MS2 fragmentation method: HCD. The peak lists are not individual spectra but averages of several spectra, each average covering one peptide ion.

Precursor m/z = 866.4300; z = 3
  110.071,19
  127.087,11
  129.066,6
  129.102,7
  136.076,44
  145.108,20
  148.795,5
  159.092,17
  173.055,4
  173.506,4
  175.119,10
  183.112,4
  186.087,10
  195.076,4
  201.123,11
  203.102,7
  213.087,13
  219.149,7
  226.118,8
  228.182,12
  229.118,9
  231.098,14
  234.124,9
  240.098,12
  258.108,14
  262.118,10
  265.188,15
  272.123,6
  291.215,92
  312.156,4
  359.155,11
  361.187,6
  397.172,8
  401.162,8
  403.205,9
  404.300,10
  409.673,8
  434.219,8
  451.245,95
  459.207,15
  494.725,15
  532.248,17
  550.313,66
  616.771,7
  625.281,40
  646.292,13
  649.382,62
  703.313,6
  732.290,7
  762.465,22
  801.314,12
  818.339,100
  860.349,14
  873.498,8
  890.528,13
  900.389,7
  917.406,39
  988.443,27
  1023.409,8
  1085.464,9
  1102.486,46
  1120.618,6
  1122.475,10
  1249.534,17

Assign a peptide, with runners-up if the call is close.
{"(itraq4)-GSNENGDVANFVETEQIVVC(cam)K(itraq4)": "99%"}

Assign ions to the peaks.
{"y1": 291.215, "y2": 451.245, "y3": 550.313, "y4": 649.382, "y5": 762.465, "y6": 890.528, "y8": 1120.618, "b3": 403.205, "b4": 532.248, "b5": 646.292, "b6": 703.313, "b7": 818.339, "b8": 917.406, "b9": 988.443, "b10": 1102.486, "y2-NH3": 434.219, "y6-NH3": 873.498, "b7-NH3": 801.314, "b8-NH3": 900.389, "b10-NH3": 1085.464, "int GD": 173.055, "int AN": 186.087, "int VE-CO": 201.123, "int ET-CO": 203.102, "int ET-H2O": 213.087, "int VE": 229.118, "int ET": 231.098, "int NF-CO": 234.124, "int EQ-H2O": 240.098, "int EQ": 258.108, "int NF": 262.118, "int GDV": 272.123, "int TEQ": 359.155, "int NFV": 361.187, "int VETE": 459.207, "cleaved tag": 145.108}

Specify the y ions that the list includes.
y1, y2, y3, y4, y5, y6 and y8.